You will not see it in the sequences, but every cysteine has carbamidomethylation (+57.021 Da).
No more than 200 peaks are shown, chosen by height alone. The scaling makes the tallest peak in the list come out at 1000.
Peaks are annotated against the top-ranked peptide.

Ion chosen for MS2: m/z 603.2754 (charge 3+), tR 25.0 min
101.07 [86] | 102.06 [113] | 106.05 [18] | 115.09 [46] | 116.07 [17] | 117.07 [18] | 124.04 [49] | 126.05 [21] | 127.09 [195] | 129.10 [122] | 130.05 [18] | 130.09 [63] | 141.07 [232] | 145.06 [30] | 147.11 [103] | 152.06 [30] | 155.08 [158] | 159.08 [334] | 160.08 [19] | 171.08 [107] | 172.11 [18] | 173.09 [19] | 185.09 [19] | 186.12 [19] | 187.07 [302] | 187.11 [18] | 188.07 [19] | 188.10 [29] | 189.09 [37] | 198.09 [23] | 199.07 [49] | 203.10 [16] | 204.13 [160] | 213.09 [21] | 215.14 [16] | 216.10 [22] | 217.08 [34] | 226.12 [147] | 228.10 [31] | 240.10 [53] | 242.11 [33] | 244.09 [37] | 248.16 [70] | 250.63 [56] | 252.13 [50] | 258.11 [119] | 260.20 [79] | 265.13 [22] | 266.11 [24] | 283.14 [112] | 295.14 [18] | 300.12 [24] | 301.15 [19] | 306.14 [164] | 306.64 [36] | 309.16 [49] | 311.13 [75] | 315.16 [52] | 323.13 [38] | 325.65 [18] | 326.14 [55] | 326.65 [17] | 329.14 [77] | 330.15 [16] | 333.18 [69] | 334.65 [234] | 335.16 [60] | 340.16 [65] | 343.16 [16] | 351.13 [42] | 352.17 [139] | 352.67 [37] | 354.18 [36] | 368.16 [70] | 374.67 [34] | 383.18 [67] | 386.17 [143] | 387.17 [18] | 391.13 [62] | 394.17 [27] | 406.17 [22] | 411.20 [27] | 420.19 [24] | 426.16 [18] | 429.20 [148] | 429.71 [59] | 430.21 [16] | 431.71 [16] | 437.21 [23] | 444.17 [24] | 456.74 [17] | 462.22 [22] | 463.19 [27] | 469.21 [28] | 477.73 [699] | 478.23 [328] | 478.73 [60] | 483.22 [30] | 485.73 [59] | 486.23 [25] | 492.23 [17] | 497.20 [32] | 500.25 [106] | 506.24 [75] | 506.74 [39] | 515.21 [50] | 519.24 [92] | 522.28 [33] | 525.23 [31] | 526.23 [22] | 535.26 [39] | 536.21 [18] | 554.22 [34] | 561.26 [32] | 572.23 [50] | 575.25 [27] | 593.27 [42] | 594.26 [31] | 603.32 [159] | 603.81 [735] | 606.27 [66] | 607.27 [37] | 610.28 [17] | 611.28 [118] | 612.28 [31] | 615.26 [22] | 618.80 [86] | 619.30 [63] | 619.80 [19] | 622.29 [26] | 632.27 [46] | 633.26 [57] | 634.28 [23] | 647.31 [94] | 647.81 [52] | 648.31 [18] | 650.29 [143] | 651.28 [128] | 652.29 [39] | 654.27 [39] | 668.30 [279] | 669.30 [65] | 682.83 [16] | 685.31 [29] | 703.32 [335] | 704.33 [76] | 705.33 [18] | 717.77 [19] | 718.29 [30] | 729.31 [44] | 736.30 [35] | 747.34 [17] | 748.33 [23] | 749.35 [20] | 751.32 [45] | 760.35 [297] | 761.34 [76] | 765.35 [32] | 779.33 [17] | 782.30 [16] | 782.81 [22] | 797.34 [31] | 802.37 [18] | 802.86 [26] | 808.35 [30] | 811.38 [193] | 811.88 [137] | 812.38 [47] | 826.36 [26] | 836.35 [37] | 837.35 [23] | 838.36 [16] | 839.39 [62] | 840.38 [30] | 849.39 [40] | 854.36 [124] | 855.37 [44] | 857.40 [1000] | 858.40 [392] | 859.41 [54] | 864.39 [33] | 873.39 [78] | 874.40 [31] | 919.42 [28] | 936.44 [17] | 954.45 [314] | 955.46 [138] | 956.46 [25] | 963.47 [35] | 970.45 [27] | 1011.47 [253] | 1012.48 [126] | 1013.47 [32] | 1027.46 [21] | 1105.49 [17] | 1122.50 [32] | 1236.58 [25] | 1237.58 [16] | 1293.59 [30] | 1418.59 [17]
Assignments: 147.11 is y1; 204.13 is y2; 333.18 is y3; 462.22 is y4; 519.24 is y5; 606.27 is y6; 703.32 is y7; 352.17 is y7++; 760.35 is y8; 857.40 is y9; 429.20 is y9++; 954.45 is y10; 477.73 is y10++; 1011.47 is y11; 506.24 is y11++; 1236.58 is y13; 618.80 is y13++; 1293.59 is y14; 647.31 is y14++; 682.83 is y15++; 811.38 is y18++; 187.07 is b2; 300.12 is b3; 444.17 is b5; 515.21 is b6; 572.23 is b7; 797.34 is b9; 854.36 is b10; 1105.49 is b13; 129.10 is y1-H2O; 130.09 is y1-NH3; 186.12 is y2-H2O; 187.11 is y2-NH3; 315.16 is y3-H2O; 685.31 is y7-H2O; 343.16 is y7-H2O++; 839.39 is y9-H2O; 936.44 is y10-H2O; 1122.50 is y12-NH3; 561.26 is y12-H2O++; 610.28 is y13-NH3++; 802.37 is y18-H2O++; 802.86 is y18-NH3++; 426.16 is b5-H2O; 497.20 is b6-H2O; 554.22 is b7-H2O; 651.28 is b8-H2O; 779.33 is b9-H2O; 836.35 is b10-H2O; 159.08 is a2; 117.07 is internal GS-CO; 127.09 is internal GP-CO; 145.06 is internal GS; 155.08 is internal GP; 171.08 is internal P[Oxidation]G; 185.09 is internal PS; 198.09 is internal GSA-H2O; 216.10 is internal GSA; 226.12 is internal PQ; 240.10 is internal P[Oxidation]GS-H2O; 242.11 is internal GPS; 252.13 is internal GPP; 258.11 is internal P[Oxidation]GS; 283.14 is internal GPQ; 309.16 is internal GPPG; 329.14 is internal P[Oxidation]GSA; 340.16 is internal GPQG; 354.18 is internal AGPQ; 386.17 is internal P[Oxidation]GSAG; 483.22 is internal P[Oxidation]GSAGP; 525.23 is internal PGPSGE; 101.07 is Imm-Q; 102.06 is Imm-E; 160.08 is a2 isotope; 188.07 is b2 isotope; 330.15 is internal P[Oxidation]GSA isotope; 352.67 is y7++ isotope; 429.71 is y9++ isotope; 430.21 is y9++ 2nd isotope; 478.23 is y10++ isotope; 478.73 is y10++ 2nd isotope; 506.74 is y11++ isotope; 526.23 is internal PGPSGE isotope; 607.27 is y6 isotope; 619.30 is y13++ isotope; 619.80 is y13++ 2nd isotope; 647.81 is y14++ isotope; 648.31 is y14++ 2nd isotope; 704.33 is y7 isotope; 705.33 is y7 2nd isotope; 761.34 is y8 isotope; 811.88 is y18++ isotope; 812.38 is y18++ 2nd isotope; 837.35 is b10-H2O isotope; 838.36 is b10-H2O 2nd isotope; 840.38 is y9-H2O isotope; 855.37 is b10 isotope; 858.40 is y9 isotope; 859.41 is y9 2nd isotope; 955.46 is y10 isotope; 956.46 is y10 2nd isotope; 1012.48 is y11 isotope; 1237.58 is y13 isotope
Proposed peptides:
* GEP[Oxidation]GSAGPQGPPGPSGEEGK, probability 65%

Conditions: Taxonomy: Homo sapiens. The peptides come from proteins digested with trypsin. These are HCD spectra.